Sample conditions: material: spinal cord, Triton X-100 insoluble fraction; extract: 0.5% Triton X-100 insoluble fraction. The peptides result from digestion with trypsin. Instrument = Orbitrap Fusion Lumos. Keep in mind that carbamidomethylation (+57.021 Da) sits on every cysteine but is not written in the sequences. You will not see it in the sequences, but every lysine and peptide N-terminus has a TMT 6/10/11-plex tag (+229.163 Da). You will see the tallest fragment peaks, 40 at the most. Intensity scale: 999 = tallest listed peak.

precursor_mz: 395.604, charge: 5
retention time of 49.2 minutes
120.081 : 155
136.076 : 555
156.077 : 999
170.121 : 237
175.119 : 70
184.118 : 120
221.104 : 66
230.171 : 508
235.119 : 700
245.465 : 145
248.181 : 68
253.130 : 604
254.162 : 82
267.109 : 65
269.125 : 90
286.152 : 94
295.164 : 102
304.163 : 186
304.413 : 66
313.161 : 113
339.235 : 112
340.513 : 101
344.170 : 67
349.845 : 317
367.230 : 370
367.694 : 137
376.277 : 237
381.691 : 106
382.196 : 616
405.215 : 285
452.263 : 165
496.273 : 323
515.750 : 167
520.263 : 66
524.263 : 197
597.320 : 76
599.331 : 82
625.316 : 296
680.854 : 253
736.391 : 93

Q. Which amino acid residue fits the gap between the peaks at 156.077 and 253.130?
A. Here the gap is 97.053, a match for proline (P) with its residue mass of 97.053.

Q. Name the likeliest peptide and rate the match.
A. HEEHERPPFVAYPH (firm)

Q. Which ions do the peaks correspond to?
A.
mz,ion
120.08,immonium F
136.08,immonium Y
156.08,y1
184.12,b1^2
230.17,cleaved tag
235.12,y2-H2O
253.13,y2
254.16,internal RP
267.11,internal EH
286.15,internal ER
313.16,b3^2
339.24,a1
349.85,b6^3
367.23,b1
381.69,b4^2
382.20,b7^3
496.27,b2
515.75,b6-NH3^2
520.26,internal HERP
524.26,b6^2
597.32,a3
625.32,b3

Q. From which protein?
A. Cytochrome c oxidase subunit 6A1, mitochondrial (Cox6a1, P43024), residues 65 to 78.

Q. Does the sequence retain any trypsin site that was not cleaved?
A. It has none.

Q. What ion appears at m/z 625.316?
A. The identity of the m/z 625.316 peak is b3: the first 3 residues (HEE), charge 1+.

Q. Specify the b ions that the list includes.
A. b1, b2, b3, b4, b6 and b7.